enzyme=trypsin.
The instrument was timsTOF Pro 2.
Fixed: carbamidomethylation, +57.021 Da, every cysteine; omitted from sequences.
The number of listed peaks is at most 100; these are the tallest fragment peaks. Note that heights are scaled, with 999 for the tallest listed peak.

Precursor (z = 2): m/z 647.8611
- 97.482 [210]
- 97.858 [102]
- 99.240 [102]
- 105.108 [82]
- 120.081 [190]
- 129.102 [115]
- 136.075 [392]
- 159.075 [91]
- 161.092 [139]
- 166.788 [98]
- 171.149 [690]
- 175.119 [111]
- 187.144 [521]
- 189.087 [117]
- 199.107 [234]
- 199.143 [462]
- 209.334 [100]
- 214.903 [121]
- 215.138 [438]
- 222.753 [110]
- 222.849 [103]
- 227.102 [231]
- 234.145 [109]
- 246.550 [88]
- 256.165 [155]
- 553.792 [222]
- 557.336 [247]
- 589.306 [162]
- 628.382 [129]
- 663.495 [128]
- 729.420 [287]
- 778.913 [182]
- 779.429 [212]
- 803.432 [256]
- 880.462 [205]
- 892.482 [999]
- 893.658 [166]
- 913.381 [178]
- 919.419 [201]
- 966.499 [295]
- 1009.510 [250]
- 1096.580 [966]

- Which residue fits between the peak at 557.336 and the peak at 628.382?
  The match is alanine (A): gap 71.046, residue mass 71.037.

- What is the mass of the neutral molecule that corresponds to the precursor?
  First m/z − 1.00728, then × 2: 1293.708 Da.

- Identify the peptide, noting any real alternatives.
  VVGFYTAPTALR - near certain, 99%

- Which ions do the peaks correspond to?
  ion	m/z
imm F	120.081
imm Y	136.075
a2	171.149
y1	175.119
int. PT	199.107
b2	199.143
b3	256.165
y5	557.336
y6	628.382
y7	729.420
y8	892.482
y10	1096.580

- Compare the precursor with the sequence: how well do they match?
  The m/z should be 647.8613 in theory, so the error is -0.4 ppm.

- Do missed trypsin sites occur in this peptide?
  No missed sites.